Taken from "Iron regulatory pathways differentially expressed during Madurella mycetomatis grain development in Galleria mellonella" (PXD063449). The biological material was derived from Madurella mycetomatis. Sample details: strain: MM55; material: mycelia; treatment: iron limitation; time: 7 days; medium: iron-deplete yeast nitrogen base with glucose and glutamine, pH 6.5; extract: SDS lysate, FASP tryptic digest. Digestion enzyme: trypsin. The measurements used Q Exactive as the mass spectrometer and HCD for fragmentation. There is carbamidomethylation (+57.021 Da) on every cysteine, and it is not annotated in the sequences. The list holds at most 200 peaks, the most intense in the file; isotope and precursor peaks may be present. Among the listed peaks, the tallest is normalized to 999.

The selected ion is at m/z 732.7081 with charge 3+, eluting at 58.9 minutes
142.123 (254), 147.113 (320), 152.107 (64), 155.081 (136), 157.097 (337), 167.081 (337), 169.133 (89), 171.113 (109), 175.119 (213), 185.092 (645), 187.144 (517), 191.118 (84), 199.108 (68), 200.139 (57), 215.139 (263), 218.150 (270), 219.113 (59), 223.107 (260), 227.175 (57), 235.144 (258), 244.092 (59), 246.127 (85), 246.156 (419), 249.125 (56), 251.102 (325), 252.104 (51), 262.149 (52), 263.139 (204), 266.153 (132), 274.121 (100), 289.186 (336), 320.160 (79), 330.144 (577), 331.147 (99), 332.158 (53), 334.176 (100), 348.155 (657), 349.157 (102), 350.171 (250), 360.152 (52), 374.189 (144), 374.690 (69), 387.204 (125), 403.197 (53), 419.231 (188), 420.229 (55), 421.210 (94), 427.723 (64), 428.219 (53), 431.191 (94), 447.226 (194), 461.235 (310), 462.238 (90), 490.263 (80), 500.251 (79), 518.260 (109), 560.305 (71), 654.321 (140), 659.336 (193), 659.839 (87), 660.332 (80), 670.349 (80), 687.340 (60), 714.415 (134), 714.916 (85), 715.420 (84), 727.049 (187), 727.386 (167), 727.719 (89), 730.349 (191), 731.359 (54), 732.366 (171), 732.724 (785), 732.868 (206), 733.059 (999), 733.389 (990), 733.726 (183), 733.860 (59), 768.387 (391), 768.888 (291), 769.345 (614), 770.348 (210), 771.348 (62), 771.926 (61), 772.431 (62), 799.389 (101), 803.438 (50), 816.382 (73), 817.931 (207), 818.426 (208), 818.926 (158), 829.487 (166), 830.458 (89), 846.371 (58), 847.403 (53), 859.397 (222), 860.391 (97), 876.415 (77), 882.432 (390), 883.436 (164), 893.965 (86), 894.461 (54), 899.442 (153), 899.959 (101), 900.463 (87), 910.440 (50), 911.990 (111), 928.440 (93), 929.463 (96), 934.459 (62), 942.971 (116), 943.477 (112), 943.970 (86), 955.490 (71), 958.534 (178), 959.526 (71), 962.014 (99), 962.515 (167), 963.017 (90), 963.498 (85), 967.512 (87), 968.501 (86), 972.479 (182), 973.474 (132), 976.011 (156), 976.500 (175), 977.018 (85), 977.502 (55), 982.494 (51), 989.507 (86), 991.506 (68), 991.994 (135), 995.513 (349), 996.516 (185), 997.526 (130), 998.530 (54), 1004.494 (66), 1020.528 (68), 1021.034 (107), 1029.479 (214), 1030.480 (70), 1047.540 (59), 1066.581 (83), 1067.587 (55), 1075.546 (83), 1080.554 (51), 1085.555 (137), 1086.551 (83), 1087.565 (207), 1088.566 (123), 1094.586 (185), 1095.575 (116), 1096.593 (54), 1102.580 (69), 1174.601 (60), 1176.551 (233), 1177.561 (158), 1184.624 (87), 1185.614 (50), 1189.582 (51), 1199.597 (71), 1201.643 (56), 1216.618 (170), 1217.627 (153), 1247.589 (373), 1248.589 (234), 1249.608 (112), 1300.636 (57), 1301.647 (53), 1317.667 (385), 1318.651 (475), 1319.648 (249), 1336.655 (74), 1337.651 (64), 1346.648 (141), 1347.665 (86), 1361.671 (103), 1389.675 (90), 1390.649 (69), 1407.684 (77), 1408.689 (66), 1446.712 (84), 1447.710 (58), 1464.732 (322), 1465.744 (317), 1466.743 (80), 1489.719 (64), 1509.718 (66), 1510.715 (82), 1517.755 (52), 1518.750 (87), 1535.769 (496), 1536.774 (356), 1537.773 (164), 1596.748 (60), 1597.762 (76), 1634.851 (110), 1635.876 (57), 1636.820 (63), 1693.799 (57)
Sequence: ITPSYVAFTEEERLVGDAAK
Confidence: almost certain, 99%
PTMs: none; Formula: C98H154N24O33; Precursor mass error: -3.9 ppm; Matched intensity: 34%; Protein match: Endoplasmic reticulum chaperone BiP (MMYC01_200047, A0A150ASS0); Protein's organism: Madurella mycetomatis; Residues whose order the peaks leave open: I1-T2, S4-Y5, R13-L14, G16-D17
Annotation:
y1: 147.113
y2: 218.150
y3: 289.186
y5: 461.235
y6: 560.305
y8: 829.487
y9: 958.534
y10: 1087.565
y11: 1216.618
y12: 1317.667
y12++: 659.336
y13: 1464.732
y14: 1535.769
y14++: 768.387
y15: 1634.851
y15++: 817.931
y17++: 942.971
y18++: 991.506
b2: 215.139
b14: 1636.820
y2-H2O: 200.139
y11-NH3: 1199.597
y12-NH3: 1300.636
y13-H2O: 1446.712
y14-H2O: 1517.755
y14-NH3: 1518.750
y17-NH3++: 934.459
y18-H2O++: 982.494
a2: 187.144
int GDA: 244.092
int AFT: 320.160
int PSY-H2O: 330.144
int SYV-H2O: 332.158
int YVA: 334.176
int PSY: 348.155
int SYV: 350.171
int VAFT: 419.231
int SYVA: 421.210
int PSYV: 447.226
int PSYVA: 518.260
int PSY-H2O isotope: 331.147
int PSY isotope: 349.157
y5 isotope: 462.238
y12++ isotope: 659.839
y14++ isotope: 768.888
y15++ isotope: 818.426
y15++ 2nd isotope: 818.926
y17++ isotope: 943.477
y10 isotope: 1088.566
y11 isotope: 1217.627
y12-NH3 isotope: 1301.647
y13-H2O isotope: 1447.710
y13 isotope: 1465.744
y13 2nd isotope: 1466.743
y14 isotope: 1536.774
y14 2nd isotope: 1537.773